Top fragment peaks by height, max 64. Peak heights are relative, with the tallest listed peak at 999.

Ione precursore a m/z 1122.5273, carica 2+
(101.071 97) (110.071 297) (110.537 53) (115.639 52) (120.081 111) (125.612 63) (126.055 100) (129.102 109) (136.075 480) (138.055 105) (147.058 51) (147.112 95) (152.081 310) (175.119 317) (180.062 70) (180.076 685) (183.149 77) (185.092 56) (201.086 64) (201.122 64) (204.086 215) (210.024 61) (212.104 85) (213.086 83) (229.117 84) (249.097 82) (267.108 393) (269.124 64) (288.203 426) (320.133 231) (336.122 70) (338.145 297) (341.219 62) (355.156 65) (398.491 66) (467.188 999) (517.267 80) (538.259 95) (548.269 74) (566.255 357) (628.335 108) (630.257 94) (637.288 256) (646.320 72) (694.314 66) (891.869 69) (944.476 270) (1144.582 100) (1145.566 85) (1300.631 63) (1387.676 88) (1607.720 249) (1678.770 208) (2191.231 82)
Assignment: (+42.01)-HSAEVAGYQDSIGQLENDLR, 0.99
Theoretical neutral mass: 2243.0455 Da; Bond coverage: 14 of 19; Species: Homo sapiens; Measured neutral mass: 2243.040 Da; Residues whose order the peaks leave open: Q9-D10, S11-I12, G13-L15, N17-D18
Interpreted peaks:
(101.071 97)[immonium Q] (110.071 297)[immonium H] (110.537 53)[?] (115.639 52)[?] (120.081 111)[?] (125.612 63)[?] (126.055 100)[?] (129.102 109)[?] (136.075 480)[immonium Y] (138.055 105)[?] (147.058 51)[?] (147.112 95)[?] (152.081 310)[a(1)] (175.119 317)[y(1)] (180.062 70)[?] (180.076 685)[b(1)] (183.149 77)[?] (185.092 56)[?] (201.086 64)[int AE] (201.122 64)[int SI] (204.086 215)[?] (210.024 61)[?] (212.104 85)[?] (213.086 83)[?] (229.117 84)[int EV] (249.097 82)[b(2)-H2O] (267.108 393)[b(2)] (269.124 64)[?] (288.203 426)[y(2)] (320.133 231)[b(3)-H2O] (336.122 70)[?] (338.145 297)[b(3)] (341.219 62)[?] (355.156 65)[?] (398.491 66)[?] (467.188 999)[b(4)] (517.267 80)[y(4)] (538.259 95)[a(5)] (548.269 74)[?] (566.255 357)[b(5)] (628.335 108)[?] (630.257 94)[?] (637.288 256)[b(6)] (646.320 72)[y(5)] (694.314 66)[b(7)] (891.869 69)[?] (944.476 270)[y(8)] (1144.582 100)[y(10)] (1145.566 85)[?] (1300.631 63)[?] (1387.676 88)[y(12)] (1607.720 249)[?] (1678.770 208)[?] (2191.231 82)[?]

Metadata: Derived from Homo sapiens. Cleaved with trypsin. Frag. method: HCD.